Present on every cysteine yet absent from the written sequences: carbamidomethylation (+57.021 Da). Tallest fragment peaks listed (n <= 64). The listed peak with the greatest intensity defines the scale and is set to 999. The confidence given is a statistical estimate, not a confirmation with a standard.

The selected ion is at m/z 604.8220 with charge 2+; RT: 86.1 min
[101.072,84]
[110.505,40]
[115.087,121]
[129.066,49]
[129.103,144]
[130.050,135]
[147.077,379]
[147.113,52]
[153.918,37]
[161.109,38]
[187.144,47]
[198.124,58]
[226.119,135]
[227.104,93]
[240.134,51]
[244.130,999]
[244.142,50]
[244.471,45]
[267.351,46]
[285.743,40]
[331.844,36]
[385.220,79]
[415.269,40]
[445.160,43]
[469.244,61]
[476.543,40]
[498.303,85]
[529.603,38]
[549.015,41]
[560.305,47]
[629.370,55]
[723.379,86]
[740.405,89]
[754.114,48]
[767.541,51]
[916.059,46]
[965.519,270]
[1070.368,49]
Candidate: KQQINQPQPQ
Confidence: almost certain, 99%
Modifications: none; Explained intensity: 67%; Bonds covered: 5 of 9; Protein's organism: Brugia malayi; Peptide ends: one end was not made by the enzyme
Fragment ions: 244.13 = y2; 147.08 = y1; 965.52 = b8; 130.05 = y1-NH3; 226.12 = y2-H2O; 227.10 = y2-NH3; 740.41 = b6; 723.38 = b6-NH3; 498.30 = b4; 101.07 = imm(Q); 385.22 = b3; 469.24 = y4; 240.13 = b2-NH3; 129.07 = y1-H2O

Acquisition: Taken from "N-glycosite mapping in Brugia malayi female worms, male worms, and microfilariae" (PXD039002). Sample origin: Brugia malayi. The sample: material: whole worms; time: adult male; treatment: PNGase F deglycosylation in 18O water; extract: total tryptic peptides (no enrichment). Enzyme used for proteolysis: trypsin. Measurements were performed with Q Exactive as the instrument.